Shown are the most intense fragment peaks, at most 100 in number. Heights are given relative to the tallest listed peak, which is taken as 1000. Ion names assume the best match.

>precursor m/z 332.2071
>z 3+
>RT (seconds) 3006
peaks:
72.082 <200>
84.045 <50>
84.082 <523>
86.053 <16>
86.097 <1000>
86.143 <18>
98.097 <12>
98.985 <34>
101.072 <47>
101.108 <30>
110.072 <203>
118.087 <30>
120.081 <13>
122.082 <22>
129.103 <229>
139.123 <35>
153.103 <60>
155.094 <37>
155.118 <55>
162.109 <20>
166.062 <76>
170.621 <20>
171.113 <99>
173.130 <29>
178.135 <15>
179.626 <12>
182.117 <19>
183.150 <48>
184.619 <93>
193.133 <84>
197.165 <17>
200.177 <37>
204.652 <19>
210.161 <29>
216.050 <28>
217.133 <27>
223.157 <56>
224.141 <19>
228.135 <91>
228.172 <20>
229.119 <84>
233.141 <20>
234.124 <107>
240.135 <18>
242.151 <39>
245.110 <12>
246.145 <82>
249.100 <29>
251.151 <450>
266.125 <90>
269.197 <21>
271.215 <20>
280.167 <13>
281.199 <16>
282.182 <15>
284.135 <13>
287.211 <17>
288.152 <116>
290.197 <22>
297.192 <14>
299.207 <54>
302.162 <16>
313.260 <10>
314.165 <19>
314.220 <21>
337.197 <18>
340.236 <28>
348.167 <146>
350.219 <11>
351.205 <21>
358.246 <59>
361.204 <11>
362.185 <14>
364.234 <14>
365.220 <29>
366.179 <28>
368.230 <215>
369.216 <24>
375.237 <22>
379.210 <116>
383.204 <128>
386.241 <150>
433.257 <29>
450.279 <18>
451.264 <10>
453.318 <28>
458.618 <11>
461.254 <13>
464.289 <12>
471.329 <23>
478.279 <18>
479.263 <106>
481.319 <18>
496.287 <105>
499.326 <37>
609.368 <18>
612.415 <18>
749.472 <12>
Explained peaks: y1 +V 118.087, y2 +Q 246.145, y3 +H 383.204, y4 +L 496.287, y5 +L 609.368, b2 +KV 228.172, b3 +A 299.207, b4 +S 386.241, b5 +L 499.326, b6 +L 612.415, b7 +H 749.472, b7^2+ 375.237, y2-H2O 228.135, y2-NH3 229.119, y3-NH3 366.179, y4-H2O 478.279, y4-NH3 479.263, y4-NH3^2+ 240.135, b2-H2O 210.161, b3-H2O 281.199, b3-NH3 282.182, b4-H2O 368.230, b4-NH3 369.216, b4-H2O^2+ 184.619, b5-H2O 481.319, a1 101.108, a2 200.177, a3 271.215, a4 358.246, a5 471.329, int(VA) 171.113, int(LH-CO) 223.157, int(LH) 251.151, int(HQ) 266.125, int(LLH) 364.234, int(LHQ) 379.210, int(SLLH) 451.264, immonium V 72.082, immonium Q-NH3 84.045, immonium K-NH3 84.082, immonium L/I 86.097, immonium Q 101.072, immonium H 110.072
Sequence: KVASLLHQV
How sure: firm, 99%
Mods: none | Calculated mass: 993.5971 Da | Intensity explained: 71% | Backbone bonds with an ion: 7 of 8 | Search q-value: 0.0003 | Source protein: TNFAIP3-interacting protein 2 (TNIP2, Q8NFZ5) | Protein positions: 330-338 | Organism: Homo sapiens | Measured neutral mass: 993.599 Da

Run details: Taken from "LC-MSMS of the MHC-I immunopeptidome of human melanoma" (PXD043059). The sample comes from Homo sapiens. The sample: extract: MHC class I immunoprecipitated peptides. Measurement was carried out with no protease digestion. Which instrument? orbitrap.